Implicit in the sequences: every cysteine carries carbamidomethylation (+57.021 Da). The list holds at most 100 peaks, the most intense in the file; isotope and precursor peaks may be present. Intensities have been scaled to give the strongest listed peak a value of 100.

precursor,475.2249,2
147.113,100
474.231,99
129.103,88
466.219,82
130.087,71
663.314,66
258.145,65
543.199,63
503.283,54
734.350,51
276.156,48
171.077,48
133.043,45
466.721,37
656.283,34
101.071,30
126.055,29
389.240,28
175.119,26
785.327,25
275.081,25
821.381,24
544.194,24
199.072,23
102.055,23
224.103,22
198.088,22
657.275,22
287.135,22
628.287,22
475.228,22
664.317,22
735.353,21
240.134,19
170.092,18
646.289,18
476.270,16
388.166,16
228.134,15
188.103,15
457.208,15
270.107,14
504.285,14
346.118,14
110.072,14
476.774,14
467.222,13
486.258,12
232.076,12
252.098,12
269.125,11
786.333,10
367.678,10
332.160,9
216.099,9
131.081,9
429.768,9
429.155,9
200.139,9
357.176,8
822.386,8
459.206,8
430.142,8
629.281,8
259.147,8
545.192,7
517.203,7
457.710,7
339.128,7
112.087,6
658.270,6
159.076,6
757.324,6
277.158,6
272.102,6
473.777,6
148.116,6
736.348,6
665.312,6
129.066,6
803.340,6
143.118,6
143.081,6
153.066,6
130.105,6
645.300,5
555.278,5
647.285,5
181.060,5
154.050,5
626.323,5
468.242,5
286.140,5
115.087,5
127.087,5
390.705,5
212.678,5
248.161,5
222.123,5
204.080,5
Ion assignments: 147.113 y1 +K, 276.156 y2 +E, 389.240 y3 +L, 503.283 y4 +N, 663.314 y5 +C, 332.160 y5(2+), 734.350 y6 +A, 367.678 y6(2+), 821.381 y7 +S, 216.099 b2 +QS, 287.135 b3 +A, 803.340 b7, 129.103 y1-H2O, 130.087 y1-NH3, 258.145 y2-H2O, 486.258 y4-NH3, 645.300 y5-H2O, 646.289 y5-NH3, 198.088 b2-H2O, 199.072 b2-NH3, 269.125 b3-H2O, 270.107 b3-NH3, 429.155 b4-H2O, 430.142 b4-NH3, 543.199 b5-H2O, 656.283 b6-H2O, 785.327 b7-H2O, 101.071 a1, 188.103 a2, 466.219 prec-H2O(2+), 131.081 int SA-CO, 159.076 int SA, 200.139 int NL-CO, 204.080 int AC-CO, 228.134 int NL, 232.076 int AC, 275.081 int CN, 346.118 int ACN, 357.176 int NLE, 388.166 int CNL, 102.055 imm E, 133.043 imm C(cam), 130.105 y1-H2O isotope, 148.116 y1 isotope, 259.147 y2-H2O isotope, 277.158 y2 isotope, 466.721 prec-H2O(2+) isotope, 467.222 prec-H2O(2+) 2nd isotope, 504.285 y4 isotope, 664.317 y5 isotope, 735.353 y6 isotope, 786.333 b7-H2O isotope, 822.386 y7 isotope
Shortlist:
1) QSACNLEK 0.99
Monoisotopic mass: 948.4335 Da; Explained intensity: 69%; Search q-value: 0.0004; Taxon: Homo sapiens; Residues whose order the peaks leave open: none

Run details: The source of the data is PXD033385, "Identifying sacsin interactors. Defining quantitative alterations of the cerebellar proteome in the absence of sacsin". The study covers Homo sapiens and Mus musculus. Experimental condition: strain: SH-SY5Y; material: SH-SY5Y cells differentiated into neurons; genotype: wild type; treatment: anti-sacsin immunoprecipitation; extract: sacsin immunoprecipitation eluate; method: Q Exactive HF. Proteolytic enzyme: trypsin. Precursors were fragmented using HCD.